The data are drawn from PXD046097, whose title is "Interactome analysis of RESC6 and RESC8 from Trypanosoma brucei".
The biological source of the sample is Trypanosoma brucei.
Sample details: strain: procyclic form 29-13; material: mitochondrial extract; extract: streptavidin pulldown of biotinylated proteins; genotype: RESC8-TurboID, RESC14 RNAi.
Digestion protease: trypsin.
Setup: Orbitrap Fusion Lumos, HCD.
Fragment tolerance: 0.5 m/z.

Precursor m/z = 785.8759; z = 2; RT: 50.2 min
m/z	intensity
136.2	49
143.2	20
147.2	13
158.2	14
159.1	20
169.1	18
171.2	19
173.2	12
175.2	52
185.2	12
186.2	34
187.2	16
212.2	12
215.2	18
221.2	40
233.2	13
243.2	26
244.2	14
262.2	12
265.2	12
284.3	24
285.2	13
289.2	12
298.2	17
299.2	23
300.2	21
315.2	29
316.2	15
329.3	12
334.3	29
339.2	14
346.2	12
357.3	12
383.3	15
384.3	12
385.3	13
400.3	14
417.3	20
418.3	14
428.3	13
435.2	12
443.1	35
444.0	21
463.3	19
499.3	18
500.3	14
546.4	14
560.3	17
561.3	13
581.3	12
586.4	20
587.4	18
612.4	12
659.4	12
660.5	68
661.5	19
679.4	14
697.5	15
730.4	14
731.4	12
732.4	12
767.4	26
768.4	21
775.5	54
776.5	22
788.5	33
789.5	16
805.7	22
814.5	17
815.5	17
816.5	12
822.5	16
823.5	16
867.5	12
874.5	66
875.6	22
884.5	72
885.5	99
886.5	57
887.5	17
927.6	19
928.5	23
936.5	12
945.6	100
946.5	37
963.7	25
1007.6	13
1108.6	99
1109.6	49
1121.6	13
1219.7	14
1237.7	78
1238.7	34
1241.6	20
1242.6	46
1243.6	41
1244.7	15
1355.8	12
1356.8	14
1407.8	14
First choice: YGIEYAVDNELER
Chance of being right: 99%
Alternative assignments: -
Calculated mass: 1569.7311 Da; Cleavages seen: 11 of 12; From protein: Uncharacterized protein (Tb05.3C6.60, Q582F0); Location: 204-216; Species: Trypanosoma brucei; Measured neutral mass: 1569.737 Da; Residues whose order the peaks leave open: L11-E12
Ions assigned: 175.2 y1, 417.3 y3, 546.4 y4, 660.5 y5, 775.5 y6, 874.5 y7, 945.6 y8, 1108.6 y9, 1237.7 y10, 1407.8 y12, 221.2 b2, 334.3 b3, 463.3 b4, 697.5 b6, 158.2 y1-NH3, 928.5 y8-NH3, 1219.7 y10-H2O, 679.4 b6-H2O, 1007.6 b9-H2O, 661.5 y5 iso1, 776.5 y6 iso1, 875.6 y7 iso1, 946.5 y8 iso1, 1109.6 y9 iso1, 1238.7 y10 iso1